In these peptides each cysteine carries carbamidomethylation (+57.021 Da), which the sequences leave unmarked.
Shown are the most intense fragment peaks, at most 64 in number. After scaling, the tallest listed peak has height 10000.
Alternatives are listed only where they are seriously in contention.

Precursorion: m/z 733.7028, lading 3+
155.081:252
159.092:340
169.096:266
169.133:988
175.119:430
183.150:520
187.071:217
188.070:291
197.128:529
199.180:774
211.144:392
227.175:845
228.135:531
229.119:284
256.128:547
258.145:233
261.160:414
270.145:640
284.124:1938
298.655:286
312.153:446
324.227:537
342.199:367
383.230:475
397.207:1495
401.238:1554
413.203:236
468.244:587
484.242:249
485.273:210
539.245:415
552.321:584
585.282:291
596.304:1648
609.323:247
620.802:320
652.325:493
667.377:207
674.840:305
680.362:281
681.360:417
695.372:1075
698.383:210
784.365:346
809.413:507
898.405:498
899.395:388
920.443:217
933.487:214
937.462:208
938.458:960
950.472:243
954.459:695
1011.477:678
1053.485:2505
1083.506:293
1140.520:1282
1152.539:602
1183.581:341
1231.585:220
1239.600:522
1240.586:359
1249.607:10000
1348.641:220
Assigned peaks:
m/z 175.12: y1
m/z 552.32: y4
m/z 681.36: y5
m/z 809.41: y6
m/z 938.46: y7
m/z 1053.49: y8
m/z 1152.54: y9
m/z 1249.61: y10
m/z 674.84: y11 2+
m/z 256.13: b2
m/z 539.25: b5
m/z 652.33: b6
m/z 920.44: y7-H2O
m/z 1231.59: y10-H2O
m/z 228.14: a2
m/z 155.08: int PG
m/z 169.13: int VP-CO
m/z 183.15: int LP-CO
m/z 187.07: int GE
m/z 197.13: int VP
m/z 211.14: int LP
m/z 284.12: int PGE
m/z 312.15: int PVD
m/z 397.21: int LPGE
m/z 468.24: int PGEIA
m/z 596.30: int PGEIAQ
Peptide: (fo)-NLPGEIAQVPVDEQETYLR
Posterior probability: 90%
Close rivals: nothing close
Formula: C96H151N25O34
Intensity explained: 62%
Neutral mass: 2198.087 Da
Stretches of unproven order: N1-L2, P3-E5, A7-Q8, T16-L18

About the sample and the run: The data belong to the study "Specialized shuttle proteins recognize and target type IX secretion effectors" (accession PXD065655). The sample was sourced from Flavobacterium johnsoniae. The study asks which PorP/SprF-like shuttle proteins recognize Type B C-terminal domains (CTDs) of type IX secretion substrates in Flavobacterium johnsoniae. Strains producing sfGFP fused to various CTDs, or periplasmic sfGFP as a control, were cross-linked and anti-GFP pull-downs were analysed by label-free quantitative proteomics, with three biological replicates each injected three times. The proteins underwent trypsin digestion. The data come from Q Exactive Plus. The peak lists were processed by MaxQuant, which moves fragments of known charge to their 1+ m/z.